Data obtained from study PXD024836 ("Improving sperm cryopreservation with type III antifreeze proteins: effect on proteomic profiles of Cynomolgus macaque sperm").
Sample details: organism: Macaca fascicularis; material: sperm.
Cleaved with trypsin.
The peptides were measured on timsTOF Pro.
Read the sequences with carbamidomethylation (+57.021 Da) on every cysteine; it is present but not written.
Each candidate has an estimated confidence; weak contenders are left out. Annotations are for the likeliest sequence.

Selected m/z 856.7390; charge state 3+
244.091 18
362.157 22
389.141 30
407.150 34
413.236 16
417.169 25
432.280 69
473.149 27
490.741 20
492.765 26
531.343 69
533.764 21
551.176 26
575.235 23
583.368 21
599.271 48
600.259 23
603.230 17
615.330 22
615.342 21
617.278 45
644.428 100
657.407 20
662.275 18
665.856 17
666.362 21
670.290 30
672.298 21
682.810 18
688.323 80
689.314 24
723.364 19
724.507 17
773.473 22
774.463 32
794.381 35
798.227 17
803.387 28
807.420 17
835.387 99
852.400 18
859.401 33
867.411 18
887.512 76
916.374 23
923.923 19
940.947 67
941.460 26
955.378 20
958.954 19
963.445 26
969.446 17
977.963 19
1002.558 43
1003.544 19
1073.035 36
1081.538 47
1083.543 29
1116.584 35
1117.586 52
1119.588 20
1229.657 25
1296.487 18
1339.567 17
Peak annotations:
y(4) 432.28
y(5) +V 531.34
y(6) +I 644.43
y(7) +E 773.47
y(8) +N 887.51
y(10) +DN 1116.58
y(11) +L 1229.66
y(11)++ 615.34
y(12)++ +T 665.86
y(13)++ +D 723.36
y(14)++ +C 803.39
y(15)++ +Q 867.41
y(16)++ +F 940.95
y(19)++ +PLA 1081.54
b(2) +EN 244.09
b(3) +Y 407.15
b(5) +PL 617.28
b(6) +A 688.32
b(7) +F 835.39
b(8) +Q 963.45
b(11) +CDT 1339.57
y(9)-NH3++ 492.77
y(14)-H2O++ 794.38
y(19)-NH3++ 1073.04
b(3)-H2O 389.14
b(5)-H2O 599.27
b(5)-NH3 600.26
internal EIVA 413.24
y(12)++ M+1 666.36
Candidates:
1. ENYPLAFQCDTLDNNEIVATIK, probability 99%
Calculated monoisotopic mass: 2567.2214 Da | Matched intensity: 59% | Backbone bonds with an ion: 15 of 21 | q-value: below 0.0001 | Observed mass: 2567.195 Da | Order taken from the database: E1-N2, P4-L5, D13-N14, A19-K22